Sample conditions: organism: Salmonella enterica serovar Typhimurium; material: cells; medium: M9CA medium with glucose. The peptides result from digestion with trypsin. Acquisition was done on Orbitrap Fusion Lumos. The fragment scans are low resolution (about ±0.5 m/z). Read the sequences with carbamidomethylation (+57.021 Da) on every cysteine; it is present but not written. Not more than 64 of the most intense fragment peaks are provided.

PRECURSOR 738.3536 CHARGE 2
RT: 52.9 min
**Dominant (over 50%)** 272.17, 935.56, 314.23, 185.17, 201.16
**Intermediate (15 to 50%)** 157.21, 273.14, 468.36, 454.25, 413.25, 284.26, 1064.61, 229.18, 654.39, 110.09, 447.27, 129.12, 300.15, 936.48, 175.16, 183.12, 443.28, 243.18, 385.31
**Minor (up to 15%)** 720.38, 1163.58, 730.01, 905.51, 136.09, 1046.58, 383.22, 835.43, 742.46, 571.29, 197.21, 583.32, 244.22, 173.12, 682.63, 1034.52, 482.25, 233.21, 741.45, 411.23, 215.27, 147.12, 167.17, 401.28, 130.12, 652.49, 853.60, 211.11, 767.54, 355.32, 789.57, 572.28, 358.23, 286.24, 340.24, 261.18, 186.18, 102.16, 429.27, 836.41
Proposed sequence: EALEEYGISPDPR
ID confidence: 99%
Runners-up: -
Mods: none
Calculated monoisotopic mass: 1474.6940 Da
Mass error: -0.9 ppm
Intensity explained: 32%
Cleavages seen: 8 of 12
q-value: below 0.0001
Order taken from the database: E1-A2, G7-I8, S9-D11
Annotation:
- 102.16: a1
- 136.09: imm Y
- 157.21: y1-H2O
- 173.12: a2
- 175.16: y1
- 183.12: b2-H2O
- 201.16: b2
- 272.17: y2
- 286.24: a3
- 314.23: b3
- 443.28: b4
- 571.29: y5
- 572.28: b5
- 741.45: y7
- 905.51: b8